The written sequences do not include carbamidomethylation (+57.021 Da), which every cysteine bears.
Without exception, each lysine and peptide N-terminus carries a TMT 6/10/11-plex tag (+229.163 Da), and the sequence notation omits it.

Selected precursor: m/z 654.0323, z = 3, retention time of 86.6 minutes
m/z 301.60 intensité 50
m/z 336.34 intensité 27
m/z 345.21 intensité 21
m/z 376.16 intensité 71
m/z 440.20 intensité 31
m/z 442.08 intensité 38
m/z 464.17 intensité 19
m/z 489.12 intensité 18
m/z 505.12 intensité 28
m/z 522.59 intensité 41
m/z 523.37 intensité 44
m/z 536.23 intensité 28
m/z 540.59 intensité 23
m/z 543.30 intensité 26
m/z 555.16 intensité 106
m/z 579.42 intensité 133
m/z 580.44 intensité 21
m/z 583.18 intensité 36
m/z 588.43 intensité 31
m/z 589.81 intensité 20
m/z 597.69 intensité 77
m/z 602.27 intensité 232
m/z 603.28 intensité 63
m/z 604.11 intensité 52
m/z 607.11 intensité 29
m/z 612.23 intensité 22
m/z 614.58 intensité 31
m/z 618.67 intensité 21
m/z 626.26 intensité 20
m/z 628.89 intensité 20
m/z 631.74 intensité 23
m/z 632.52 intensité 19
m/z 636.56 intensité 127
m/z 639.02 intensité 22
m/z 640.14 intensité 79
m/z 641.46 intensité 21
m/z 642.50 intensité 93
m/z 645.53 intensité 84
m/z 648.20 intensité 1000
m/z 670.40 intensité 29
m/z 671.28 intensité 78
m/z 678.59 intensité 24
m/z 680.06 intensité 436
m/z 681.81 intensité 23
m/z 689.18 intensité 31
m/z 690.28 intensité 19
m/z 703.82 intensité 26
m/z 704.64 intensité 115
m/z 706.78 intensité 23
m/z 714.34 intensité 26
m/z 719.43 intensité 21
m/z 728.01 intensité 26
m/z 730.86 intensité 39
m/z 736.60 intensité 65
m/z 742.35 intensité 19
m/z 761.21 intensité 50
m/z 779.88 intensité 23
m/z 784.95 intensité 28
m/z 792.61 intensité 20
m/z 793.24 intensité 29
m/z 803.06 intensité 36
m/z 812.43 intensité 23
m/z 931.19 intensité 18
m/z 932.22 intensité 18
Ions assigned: y1 at 376.16 | y2 at 505.12 | y3 at 602.27 | y4 at 689.18 | b7 2+ at 579.42 | b8 2+ at 636.56 | b9 2+ at 680.06 | precursor-H2O 3+ at 648.20 | y3 isotope at 603.28
Best candidate: VFYYEILNSPEK
Chance of being right: 0.99
PTMs: only the fixed ones
Molecular formula: C88[13C]8H144N16[15N]2O25
Error: -0.4 ppm
Matched intensity: 52%
Bonds covered: 5 of 11
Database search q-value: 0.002
Observed mass: 1959.075 Da
Specificity: one end was not made by the enzyme

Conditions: Organism: Mus musculus. Cleavage enzyme: trypsin. These are CID spectra. The fragment scans are low resolution (about ±0.5 m/z).